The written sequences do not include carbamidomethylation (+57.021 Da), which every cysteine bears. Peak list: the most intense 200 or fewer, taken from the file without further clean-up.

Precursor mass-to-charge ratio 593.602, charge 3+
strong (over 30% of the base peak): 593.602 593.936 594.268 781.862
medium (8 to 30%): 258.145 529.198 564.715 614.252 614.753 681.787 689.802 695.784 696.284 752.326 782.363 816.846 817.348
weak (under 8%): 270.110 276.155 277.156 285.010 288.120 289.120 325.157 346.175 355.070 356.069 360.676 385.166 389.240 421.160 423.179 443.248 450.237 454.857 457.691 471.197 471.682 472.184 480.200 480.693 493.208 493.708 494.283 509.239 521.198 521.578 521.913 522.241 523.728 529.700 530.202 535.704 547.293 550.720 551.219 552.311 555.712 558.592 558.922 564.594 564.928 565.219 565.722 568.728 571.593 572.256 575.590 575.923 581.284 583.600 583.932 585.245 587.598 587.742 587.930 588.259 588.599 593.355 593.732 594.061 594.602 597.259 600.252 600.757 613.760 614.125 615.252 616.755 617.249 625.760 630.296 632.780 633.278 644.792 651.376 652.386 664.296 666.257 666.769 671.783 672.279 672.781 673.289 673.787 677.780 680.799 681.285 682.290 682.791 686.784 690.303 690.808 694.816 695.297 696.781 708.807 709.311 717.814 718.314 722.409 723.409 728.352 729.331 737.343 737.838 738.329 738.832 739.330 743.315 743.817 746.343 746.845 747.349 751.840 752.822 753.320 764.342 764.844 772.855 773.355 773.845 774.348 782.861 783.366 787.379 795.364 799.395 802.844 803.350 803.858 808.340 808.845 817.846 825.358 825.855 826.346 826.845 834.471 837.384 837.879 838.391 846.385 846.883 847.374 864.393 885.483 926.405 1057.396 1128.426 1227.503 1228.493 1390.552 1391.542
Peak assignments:
y2: 276.155
y3: 389.240
y5: 651.376
y6: 722.409
y9++: 523.728
y10++: 597.259
y11++: 632.780
y12++: 689.802
y13++: 746.343
y14++: 781.862
y14+++: 521.578
y15++: 846.385
y15+++: 564.594
b3: 288.120
b10: 1057.396
b11: 1128.426
b12: 1227.503
b13: 1390.552
y2-H2O: 258.145
y12-H2O++: 680.799
y12-NH3++: 681.285
y13-H2O++: 737.343
y14-H2O++: 772.855
y15-H2O++: 837.384
b3-H2O: 270.110
p-H2O+++: 587.598
p+++: 593.602
y2 iso1: 277.156
b3 iso1: 289.120
y14+++ iso1: 521.913
y15+++ iso1: 564.928
p-H2O+++ iso1: 587.930
p-H2O+++ iso2: 588.259
p-H2O+++ iso3: 588.599
p+++ iso1: 593.936
p+++ iso2: 594.268
p+++ iso3: 594.602
y11++ iso1: 633.278
y12++ iso1: 690.303
y12++ iso2: 690.808
y6 iso1: 723.409
y13-H2O++ iso1: 737.838
y13++ iso1: 746.845
y13++ iso2: 747.349
y14-H2O++ iso1: 773.355
y14++ iso1: 782.363
y14++ iso2: 782.861
y14++ iso3: 783.366
y15-H2O++ iso1: 837.879
y15++ iso1: 846.883
Suggested sequence: SEALNAFGNDAVYIEK + a calcium ion in place of two protons (+37.947 Da) (site open) [probable, 90%]
Organism: Myxococcus xanthus
Measured neutral mass: 1777.784 Da

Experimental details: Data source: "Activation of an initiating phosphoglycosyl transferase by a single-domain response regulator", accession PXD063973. The sample was taken from Myxococcus xanthus DK 1622. For digestion, trypsin was used. Fragment spectra were generated by HCD and measured on Orbitrap Exploris 480.